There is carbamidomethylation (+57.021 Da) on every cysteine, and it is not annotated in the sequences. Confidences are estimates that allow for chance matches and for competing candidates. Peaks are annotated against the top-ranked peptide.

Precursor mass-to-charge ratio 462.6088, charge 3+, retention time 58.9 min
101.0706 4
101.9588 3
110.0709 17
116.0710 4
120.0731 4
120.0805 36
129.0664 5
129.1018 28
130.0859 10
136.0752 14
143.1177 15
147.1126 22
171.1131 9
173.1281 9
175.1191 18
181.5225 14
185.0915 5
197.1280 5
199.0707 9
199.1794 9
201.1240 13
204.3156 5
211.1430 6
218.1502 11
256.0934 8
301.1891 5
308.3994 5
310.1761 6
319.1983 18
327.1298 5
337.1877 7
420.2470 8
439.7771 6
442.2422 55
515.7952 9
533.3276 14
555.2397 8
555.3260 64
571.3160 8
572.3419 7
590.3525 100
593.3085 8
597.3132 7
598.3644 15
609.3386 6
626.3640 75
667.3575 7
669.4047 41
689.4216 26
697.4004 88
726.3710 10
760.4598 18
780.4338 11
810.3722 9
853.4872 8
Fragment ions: y6 (590.3525); b7 (697.4004); b6 (626.3640); b5 (555.3260); b4 (442.2422); a7 (669.4047); y1-H2O (129.1018); y7 (689.4216); y1 (147.1126); y8 (760.4598); y3 (319.1983); a6 (598.3644); LG-CO internal (143.1177); y5 (533.3276); y2-NH3 (201.1240); y2 (218.1502); y1-NH3 (130.0859); LG internal (171.1131); y4 (420.2470); b9 (853.4872); y6-H2O (572.3419); b6-NH3 (609.3386); y3-H2O (301.1891)
What it could be:
  RLGDLAAVGLTTAK (confident, 99%)
Chemical formula: C60H108N18O19; Error: +0.5 ppm; Bond coverage: 10 of 13; From protein: AP2 domain transcription factor AP2VIII-2 (AP2VIII2, S8GJZ9); Residues: 1492-1505; Measured neutral mass: 1384.805 Da; Order not shown by the fragments: R1-D4

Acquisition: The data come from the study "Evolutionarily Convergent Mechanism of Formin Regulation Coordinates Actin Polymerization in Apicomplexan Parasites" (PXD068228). Organism of origin: Toxoplasma gondii ME49. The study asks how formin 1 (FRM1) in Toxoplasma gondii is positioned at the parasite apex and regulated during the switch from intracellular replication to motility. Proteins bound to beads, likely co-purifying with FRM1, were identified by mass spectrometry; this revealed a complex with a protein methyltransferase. Experimental condition: strain: ME49; extract: in-gel tryptic digest. Protein digestion was performed with trypsin. Measured on Orbitrap Eclipse.